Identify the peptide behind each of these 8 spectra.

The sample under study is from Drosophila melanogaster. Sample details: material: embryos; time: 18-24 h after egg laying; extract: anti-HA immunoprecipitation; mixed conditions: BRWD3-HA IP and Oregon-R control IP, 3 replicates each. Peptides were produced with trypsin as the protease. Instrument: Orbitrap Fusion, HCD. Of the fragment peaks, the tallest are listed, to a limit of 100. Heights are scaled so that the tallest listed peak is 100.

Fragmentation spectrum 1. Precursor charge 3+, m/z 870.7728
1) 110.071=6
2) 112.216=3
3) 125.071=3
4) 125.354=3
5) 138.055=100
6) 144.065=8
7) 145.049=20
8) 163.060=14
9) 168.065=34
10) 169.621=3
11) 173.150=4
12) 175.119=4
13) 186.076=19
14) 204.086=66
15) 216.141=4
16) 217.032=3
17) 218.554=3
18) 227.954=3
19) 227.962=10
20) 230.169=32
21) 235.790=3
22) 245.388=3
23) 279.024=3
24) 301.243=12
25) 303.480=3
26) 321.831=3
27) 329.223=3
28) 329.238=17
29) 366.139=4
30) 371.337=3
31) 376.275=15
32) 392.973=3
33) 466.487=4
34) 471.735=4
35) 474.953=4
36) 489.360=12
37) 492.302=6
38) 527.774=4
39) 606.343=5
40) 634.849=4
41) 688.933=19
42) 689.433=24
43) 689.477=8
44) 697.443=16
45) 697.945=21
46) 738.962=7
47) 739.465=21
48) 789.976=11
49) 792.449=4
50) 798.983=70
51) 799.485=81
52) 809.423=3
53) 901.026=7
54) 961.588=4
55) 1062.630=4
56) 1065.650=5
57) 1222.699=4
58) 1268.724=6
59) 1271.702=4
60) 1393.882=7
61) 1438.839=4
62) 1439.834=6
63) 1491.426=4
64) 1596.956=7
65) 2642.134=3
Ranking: {"(tmt)-VYN(HexNAc2Hex5)VSLLK(tmt)": "90%"}
Share of listed intensity explained: 68% | Bonds covered: 7 of 7 | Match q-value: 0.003 | Neutral mass: 2609.297 Da | Residues whose order the peaks leave open: none
Peak assignments:
138.055 → HexNAc fragment
144.065 → HexNAc fragment
168.065 → HexNAc-2H2O
186.076 → HexNAc-H2O
204.086 → HexNAc
230.169 → intact tag
301.243 → a1
329.238 → b1
366.139 → HexHexNAc
376.275 → y1
489.360 → y2
492.302 → b2
606.343 → b3
689.477 → y4
697.443 → Y0^2
697.945 → Y0^2 13C
792.449 → b5
798.983 → Y1^2
799.485 → Y1^2 13C
1065.650 → y7
1393.882 → Y0
1596.956 → Y1

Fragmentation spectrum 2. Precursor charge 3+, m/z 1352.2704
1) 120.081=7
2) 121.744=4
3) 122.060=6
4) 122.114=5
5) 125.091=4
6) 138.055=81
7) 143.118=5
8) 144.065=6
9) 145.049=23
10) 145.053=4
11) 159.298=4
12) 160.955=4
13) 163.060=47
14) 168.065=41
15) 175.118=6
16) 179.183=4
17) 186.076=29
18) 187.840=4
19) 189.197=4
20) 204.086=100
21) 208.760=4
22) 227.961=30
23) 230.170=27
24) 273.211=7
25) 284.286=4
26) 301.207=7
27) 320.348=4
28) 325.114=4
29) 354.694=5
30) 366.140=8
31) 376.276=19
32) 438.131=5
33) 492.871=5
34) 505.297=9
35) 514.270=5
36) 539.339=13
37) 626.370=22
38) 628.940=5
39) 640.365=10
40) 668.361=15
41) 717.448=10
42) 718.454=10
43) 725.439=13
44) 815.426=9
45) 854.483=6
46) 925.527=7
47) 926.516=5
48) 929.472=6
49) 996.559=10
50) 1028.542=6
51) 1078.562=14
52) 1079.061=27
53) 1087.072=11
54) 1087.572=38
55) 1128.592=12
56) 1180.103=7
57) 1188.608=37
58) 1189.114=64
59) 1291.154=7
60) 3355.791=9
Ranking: {"(tmt)-AFGYFNFTAAEVSYK(tmt), glycosylated (about 1882 Da of glycan, composition uncertain)": "90%"}
Neutral mass: 4053.789 Da
Peak assignments:
120.081 → imm(F)
138.055 → HexNAc fragment
144.065 → HexNAc fragment
168.065 → HexNAc-2H2O
186.076 → HexNAc-H2O
204.086 → HexNAc
230.170 → intact tag
273.211 → a1
301.207 → b1
366.140 → HexHexNAc
376.276 → y1
505.297 → b3
539.339 → y2
626.370 → y3
640.365 → a4
668.361 → b4
725.439 → y4
815.426 → b5
854.483 → y5
925.527 → y6
929.472 → b6
996.559 → y7
1087.072 → Y0^2
1188.608 → Y1^2
1189.114 → Y1^2 13C

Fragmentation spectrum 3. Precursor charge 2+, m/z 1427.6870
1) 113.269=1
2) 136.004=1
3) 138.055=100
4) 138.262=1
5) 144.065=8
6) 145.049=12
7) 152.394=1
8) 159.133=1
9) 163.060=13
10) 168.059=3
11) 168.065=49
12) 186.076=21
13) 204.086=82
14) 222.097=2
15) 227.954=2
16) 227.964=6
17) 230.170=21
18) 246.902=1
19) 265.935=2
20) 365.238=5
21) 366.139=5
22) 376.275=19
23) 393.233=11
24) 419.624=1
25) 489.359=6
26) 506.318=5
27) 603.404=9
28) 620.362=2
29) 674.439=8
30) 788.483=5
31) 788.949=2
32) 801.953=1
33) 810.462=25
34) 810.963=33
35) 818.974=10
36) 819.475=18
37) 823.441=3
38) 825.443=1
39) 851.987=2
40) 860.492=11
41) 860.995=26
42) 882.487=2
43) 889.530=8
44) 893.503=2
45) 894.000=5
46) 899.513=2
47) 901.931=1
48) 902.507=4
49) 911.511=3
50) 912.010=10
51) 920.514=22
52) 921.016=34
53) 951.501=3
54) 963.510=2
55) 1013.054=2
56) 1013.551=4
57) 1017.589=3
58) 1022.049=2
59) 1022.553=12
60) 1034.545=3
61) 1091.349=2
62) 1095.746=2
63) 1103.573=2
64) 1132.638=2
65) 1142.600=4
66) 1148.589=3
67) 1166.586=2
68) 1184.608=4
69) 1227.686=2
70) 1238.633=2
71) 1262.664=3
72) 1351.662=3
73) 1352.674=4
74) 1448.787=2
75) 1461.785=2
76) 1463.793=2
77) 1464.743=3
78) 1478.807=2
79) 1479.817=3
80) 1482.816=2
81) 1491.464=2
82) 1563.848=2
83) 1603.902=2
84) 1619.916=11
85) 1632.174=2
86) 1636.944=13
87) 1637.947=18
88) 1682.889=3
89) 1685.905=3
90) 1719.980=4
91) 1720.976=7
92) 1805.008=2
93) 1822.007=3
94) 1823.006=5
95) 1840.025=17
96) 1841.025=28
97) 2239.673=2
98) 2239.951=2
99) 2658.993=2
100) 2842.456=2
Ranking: {"(tmt)-YLN(HexNAc2Hex5)QTNANIK(tmt) picked at isotope +1": "90%"}
Share of listed intensity explained: 66% | Bonds covered: 9 of 9 | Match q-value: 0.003 | Protein: Laminin subunit beta-1 (LanB1, P11046) | Position in protein: 1491-1500 | Neutral mass: 2853.359 Da (M+1 peak) | Residues whose order the peaks leave open: none
Peak assignments:
138.055 → HexNAc fragment
144.065 → HexNAc fragment
168.065 → HexNAc-2H2O
186.076 → HexNAc-H2O
204.086 → HexNAc
230.170 → intact tag
365.238 → a1
366.139 → HexHexNAc
376.275 → y1
393.233 → b1
489.359 → y2
506.318 → b2
603.404 → y3
620.362 → b3
674.439 → y4
788.483 → y5
818.974 → Y0^2
819.475 → Y0^2 13C
889.530 → y6
920.514 → Y1^2
921.016 → Y1^2 13C
963.510 → b6
1017.589 → y7
1022.049 → Y2^2
1022.553 → Y2^2 13C
1034.545 → b7
1148.589 → b8
1227.686 → y9-NH3
1636.944 → Y0
1637.947 → Y0 13C
1840.025 → Y1
1841.025 → Y1 13C

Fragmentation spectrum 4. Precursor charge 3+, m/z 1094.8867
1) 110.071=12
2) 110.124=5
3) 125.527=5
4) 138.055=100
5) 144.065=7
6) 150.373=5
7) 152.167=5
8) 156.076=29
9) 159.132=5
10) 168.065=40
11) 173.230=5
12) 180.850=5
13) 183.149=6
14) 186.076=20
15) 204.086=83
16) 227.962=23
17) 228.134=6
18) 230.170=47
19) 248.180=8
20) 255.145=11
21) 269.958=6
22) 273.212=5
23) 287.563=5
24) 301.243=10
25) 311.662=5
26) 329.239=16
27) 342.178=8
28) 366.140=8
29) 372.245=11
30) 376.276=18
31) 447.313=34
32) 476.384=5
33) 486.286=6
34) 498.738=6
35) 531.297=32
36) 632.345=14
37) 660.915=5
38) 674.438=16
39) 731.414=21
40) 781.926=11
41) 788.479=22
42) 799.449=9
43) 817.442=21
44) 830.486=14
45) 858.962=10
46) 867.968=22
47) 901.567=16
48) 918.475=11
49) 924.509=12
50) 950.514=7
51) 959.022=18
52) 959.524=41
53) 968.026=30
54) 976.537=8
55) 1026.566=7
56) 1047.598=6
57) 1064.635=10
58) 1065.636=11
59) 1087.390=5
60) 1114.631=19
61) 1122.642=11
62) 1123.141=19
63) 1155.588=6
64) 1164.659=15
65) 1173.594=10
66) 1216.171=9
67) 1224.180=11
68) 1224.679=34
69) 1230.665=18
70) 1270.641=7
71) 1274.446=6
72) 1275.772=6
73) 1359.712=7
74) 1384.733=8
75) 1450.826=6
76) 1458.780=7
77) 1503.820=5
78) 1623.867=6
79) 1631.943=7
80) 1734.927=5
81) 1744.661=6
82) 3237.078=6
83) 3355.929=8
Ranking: {"(tmt)-AANQTGPTPIYINNLAK(tmt) carrying about 1038 Da of N-glycan of unsettled composition": "90%"}
Neutral mass: 3281.638 Da
Peak assignments:
138.055 → HexNAc fragment
144.065 → HexNAc fragment
168.065 → HexNAc-2H2O
186.076 → HexNAc-H2O
204.086 → HexNAc
230.170 → intact tag
273.212 → a1
342.178 → internal-INN
366.140 → HexHexNAc
372.245 → b2
376.276 → y1
447.313 → y2
486.286 → b3
674.438 → y4
788.479 → y5
901.567 → y6
1047.598 → y7-NH3
1064.635 → y7
1065.636 → y7 13C
1122.642 → Y0^2
1123.141 → Y0^2 13C
1224.180 → Y1^2

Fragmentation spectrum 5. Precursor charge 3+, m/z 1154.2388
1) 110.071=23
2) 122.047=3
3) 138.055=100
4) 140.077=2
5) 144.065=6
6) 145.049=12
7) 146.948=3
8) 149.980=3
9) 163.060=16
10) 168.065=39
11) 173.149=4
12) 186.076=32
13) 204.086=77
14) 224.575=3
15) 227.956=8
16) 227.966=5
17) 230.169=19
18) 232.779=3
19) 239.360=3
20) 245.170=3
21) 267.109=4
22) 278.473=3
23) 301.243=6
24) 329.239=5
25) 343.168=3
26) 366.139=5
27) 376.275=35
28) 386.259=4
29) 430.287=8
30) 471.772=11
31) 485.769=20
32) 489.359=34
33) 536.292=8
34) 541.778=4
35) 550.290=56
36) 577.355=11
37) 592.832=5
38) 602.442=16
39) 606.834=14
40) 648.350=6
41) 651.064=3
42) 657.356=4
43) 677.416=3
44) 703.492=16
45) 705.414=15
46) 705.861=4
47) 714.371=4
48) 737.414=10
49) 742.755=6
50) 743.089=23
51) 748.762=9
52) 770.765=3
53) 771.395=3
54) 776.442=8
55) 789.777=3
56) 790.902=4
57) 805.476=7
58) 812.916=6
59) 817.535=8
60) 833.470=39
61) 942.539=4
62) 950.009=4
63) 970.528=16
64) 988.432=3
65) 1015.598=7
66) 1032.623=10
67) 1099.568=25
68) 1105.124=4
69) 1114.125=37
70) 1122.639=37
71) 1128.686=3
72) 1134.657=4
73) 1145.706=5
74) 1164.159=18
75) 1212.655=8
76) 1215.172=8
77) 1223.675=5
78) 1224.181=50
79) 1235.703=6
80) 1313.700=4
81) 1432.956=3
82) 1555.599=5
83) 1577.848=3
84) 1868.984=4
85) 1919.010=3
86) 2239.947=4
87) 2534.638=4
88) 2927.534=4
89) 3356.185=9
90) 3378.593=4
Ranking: {"(tmt)-VTFQQHEITN(HexNAc2Hex5)NTIIK(tmt)": "90%"}
Share of listed intensity explained: 74% | Bonds covered: 14 of 14 | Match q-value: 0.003 | Protein: Lethal (1) G0289, isoform D (l(1)G0289, A0ACD4DAV1) | Position in protein: 401-415 | Neutral mass: 3459.695 Da | Residues whose order the peaks leave open: none
Peak assignments:
110.071 → imm(H)
138.055 → HexNAc fragment
144.065 → HexNAc fragment
168.065 → HexNAc-2H2O
186.076 → HexNAc-H2O
204.086 → HexNAc
230.169 → intact tag
267.109 → internal-HE
301.243 → a1
329.239 → b1
366.139 → HexHexNAc
376.275 → y1
430.287 → b2
485.769 → b6^2
489.359 → y2
541.778 → b7-NH3^2
550.290 → b7^2
577.355 → b3
602.442 → y3
606.834 → b8^2
648.350 → b9-H2O^2
657.356 → b9^2
677.416 → a4
703.492 → y4
705.414 → b4
705.861 → b10-NH3^2
714.371 → b10^2
748.762 → Y0^3
771.395 → b11^2
805.476 → a5
812.916 → b12-H2O^2
817.535 → y5
833.470 → b5
942.539 → a6
950.009 → y14-NH3^2
970.528 → b6
1015.598 → y7-NH3
1032.623 → y7
1099.568 → b7
1122.639 → Y0^2
1128.686 → y8-NH3
1145.706 → y8
1212.655 → b8
1224.181 → Y1^2
1313.700 → b9
1868.984 → b14

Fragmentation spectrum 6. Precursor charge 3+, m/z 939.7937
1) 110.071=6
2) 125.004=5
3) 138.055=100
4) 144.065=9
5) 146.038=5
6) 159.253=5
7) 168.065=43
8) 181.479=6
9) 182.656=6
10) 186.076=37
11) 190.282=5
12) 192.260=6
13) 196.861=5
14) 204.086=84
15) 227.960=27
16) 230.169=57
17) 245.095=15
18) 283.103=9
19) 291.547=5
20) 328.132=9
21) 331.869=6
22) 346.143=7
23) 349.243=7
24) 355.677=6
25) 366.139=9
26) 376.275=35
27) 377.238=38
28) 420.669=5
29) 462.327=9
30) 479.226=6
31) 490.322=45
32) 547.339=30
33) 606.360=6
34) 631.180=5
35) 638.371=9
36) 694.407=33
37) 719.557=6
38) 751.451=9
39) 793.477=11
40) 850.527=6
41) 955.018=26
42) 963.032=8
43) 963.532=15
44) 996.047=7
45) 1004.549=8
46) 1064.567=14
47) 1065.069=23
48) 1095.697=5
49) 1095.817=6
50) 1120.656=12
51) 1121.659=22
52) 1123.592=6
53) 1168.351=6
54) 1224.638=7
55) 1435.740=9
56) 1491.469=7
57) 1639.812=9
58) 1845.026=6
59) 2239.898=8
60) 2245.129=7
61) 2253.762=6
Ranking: {"(tmt)-FLPN(HexNAc2Hex3)TTNDVFGNK(tmt)": "90%"}
Share of listed intensity explained: 66% | Bonds covered: 9 of 12 | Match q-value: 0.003 | Protein: alkaline phosphatase (Alp1, M9PD70) | Position in protein: 244-256 | Neutral mass: 2816.359 Da | Residues whose order the peaks leave open: P3-N4, T6-D8
Peak assignments:
138.055 → HexNAc fragment
144.065 → HexNAc fragment
168.065 → HexNAc-2H2O
186.076 → HexNAc-H2O
204.086 → HexNAc
230.169 → intact tag
349.243 → a1
366.139 → HexHexNAc
376.275 → y1
377.238 → b1
462.327 → a2
490.322 → b2
547.339 → y3
694.407 → y4
793.477 → y5
963.032 → Y0^2
963.532 → Y0^2 13C
1064.567 → Y1^2
1065.069 → Y1^2 13C
1123.592 → y8
1224.638 → y9
1435.740 → b11

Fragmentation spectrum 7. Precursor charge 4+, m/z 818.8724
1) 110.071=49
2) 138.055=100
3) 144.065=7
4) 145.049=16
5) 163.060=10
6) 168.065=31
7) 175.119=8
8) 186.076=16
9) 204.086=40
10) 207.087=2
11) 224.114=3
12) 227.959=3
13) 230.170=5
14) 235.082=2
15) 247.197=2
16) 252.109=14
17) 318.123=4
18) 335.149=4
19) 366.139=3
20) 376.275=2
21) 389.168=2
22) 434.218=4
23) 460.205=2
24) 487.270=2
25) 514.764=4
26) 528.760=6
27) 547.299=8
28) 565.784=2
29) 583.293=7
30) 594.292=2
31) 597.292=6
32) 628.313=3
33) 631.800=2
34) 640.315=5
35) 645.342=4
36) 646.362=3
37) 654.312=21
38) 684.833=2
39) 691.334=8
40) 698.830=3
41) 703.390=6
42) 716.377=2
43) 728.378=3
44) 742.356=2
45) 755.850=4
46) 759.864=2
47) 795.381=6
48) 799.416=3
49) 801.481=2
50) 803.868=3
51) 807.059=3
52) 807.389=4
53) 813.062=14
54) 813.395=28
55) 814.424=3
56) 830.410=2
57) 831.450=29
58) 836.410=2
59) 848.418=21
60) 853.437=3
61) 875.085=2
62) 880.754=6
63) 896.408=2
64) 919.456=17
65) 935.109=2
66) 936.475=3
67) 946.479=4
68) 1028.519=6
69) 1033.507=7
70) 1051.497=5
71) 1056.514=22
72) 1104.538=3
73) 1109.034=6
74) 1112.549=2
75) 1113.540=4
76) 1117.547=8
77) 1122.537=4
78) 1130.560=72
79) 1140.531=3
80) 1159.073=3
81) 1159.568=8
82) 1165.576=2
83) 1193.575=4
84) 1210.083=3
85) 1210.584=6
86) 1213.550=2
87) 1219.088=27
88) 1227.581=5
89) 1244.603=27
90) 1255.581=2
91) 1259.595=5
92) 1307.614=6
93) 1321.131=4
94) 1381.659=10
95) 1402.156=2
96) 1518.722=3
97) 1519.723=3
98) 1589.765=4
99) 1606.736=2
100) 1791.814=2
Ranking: {"(tmt)-NVSDAHHNPSDQGVLVC(cam)R plus an N-glycan near 1038 Da; its composition is open": "90%"}
Neutral mass: 3271.460 Da
Peak assignments:
110.071 → imm(H)
138.055 → HexNAc fragment
144.065 → HexNAc fragment
168.065 → HexNAc-2H2O
175.119 → y1
186.076 → HexNAc-H2O
204.086 → HexNAc
224.114 → internal-HN-CO
230.170 → intact tag
252.109 → internal-HN
318.123 → y2-NH3
335.149 → y2
366.139 → HexHexNAc
389.168 → internal-HHN
434.218 → y3
460.205 → internal-AHHN
547.299 → y4
565.784 → y10^2
628.313 → b4-NH3
645.342 → b4
691.334 → y12^2
703.390 → y6
716.377 → b5
759.864 → y13^2
795.381 → y14^2
813.062 → Y1^3
813.395 → Y1^3 13C
814.424 → y7-NH3
831.450 → y7
836.410 → b6-NH3
853.437 → b6
880.754 → Y2^3
896.408 → y16^2
946.479 → y8
1033.507 → y9
1104.538 → b8
1112.549 → y10-H2O
1113.540 → y10-NH3
1117.547 → Y0^2
1130.560 → y10
1219.088 → Y1^2
1227.581 → y11-NH3
1244.603 → y11
1381.659 → y12
1518.722 → y13
1519.723 → y13 13C
1589.765 → y14
1791.814 → y16

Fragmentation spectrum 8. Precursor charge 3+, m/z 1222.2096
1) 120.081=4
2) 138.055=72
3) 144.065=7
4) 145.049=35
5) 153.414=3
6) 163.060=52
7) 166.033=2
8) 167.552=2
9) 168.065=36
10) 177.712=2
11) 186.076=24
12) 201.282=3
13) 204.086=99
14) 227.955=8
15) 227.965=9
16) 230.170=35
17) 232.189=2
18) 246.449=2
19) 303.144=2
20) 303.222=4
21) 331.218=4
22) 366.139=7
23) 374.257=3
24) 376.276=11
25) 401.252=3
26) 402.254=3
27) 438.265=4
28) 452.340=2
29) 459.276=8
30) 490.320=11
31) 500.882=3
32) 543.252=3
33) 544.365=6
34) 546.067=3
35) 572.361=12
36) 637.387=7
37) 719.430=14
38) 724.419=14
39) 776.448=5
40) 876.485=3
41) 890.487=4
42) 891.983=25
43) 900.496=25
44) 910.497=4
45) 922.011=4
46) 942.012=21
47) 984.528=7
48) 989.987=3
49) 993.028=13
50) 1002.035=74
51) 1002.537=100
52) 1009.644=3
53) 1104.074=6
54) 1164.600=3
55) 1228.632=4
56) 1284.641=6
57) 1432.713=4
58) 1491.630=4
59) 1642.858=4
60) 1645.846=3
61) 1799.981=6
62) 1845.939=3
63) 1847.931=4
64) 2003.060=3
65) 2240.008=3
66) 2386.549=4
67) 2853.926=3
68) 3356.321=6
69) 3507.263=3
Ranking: {"(tmt)-TAGLFGN(HexNAc2Hex9)WSFNK(tmt)": "90%"}
Share of listed intensity explained: 69% | Bonds covered: 11 of 11 | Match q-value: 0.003 | Protein: Protein mesh (mesh, Q0KHY3) | Position in protein: 979-990 | Neutral mass: 3663.607 Da | Residues whose order the peaks leave open: none
Peak assignments:
120.081 → imm(F)
138.055 → HexNAc fragment
144.065 → HexNAc fragment
168.065 → HexNAc-2H2O
186.076 → HexNAc-H2O
204.086 → HexNAc
230.170 → intact tag
303.222 → a1
331.218 → b1
366.139 → HexHexNAc
374.257 → a2
376.276 → y1
402.254 → b2
459.276 → b3
490.320 → y2
544.365 → a4
572.361 → b4
637.387 → y3
719.430 → b5
724.419 → y4
776.448 → b6
890.487 → b7
900.496 → Y0^2
910.497 → y5
1002.035 → Y1^2
1002.537 → Y1^2 13C
1228.632 → y8
1799.981 → Y0
2003.060 → Y1